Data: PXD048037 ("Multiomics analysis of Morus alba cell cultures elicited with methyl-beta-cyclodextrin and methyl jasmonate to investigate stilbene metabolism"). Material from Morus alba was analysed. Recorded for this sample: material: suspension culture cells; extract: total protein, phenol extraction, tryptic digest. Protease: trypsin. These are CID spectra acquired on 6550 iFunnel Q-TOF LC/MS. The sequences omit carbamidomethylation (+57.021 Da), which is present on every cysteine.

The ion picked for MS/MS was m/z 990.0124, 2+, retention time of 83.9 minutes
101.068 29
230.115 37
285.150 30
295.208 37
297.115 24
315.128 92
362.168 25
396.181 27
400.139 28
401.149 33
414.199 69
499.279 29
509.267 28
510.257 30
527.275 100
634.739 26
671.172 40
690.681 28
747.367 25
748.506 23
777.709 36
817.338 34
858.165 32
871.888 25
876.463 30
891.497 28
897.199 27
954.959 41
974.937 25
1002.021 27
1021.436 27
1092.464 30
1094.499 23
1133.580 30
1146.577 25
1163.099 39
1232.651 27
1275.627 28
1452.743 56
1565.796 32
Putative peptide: EGQVIGYVDQFGTELPVK
Match probability: 90%
Modifications: none; Molecular formula: C90H139N21O29; Theoretical neutral mass: 1978.0048 Da; Bonds covered: 5 of 17; Protein match: Lipoyl-binding domain-containing protein (L484_012276, W9QJ96); Position in protein: 233-250; Neutral mass: 1978.010 Da
What each peak is: {"y10": 1133.580, "y11": 1232.651, "y13": 1452.743, "y14": 1565.796, "b3": 315.128, "b4": 414.199, "b5": 527.275, "b7": 747.367, "b3-H2O": 297.115, "b4-H2O": 396.181, "b5-H2O": 509.267, "b5-NH3": 510.257}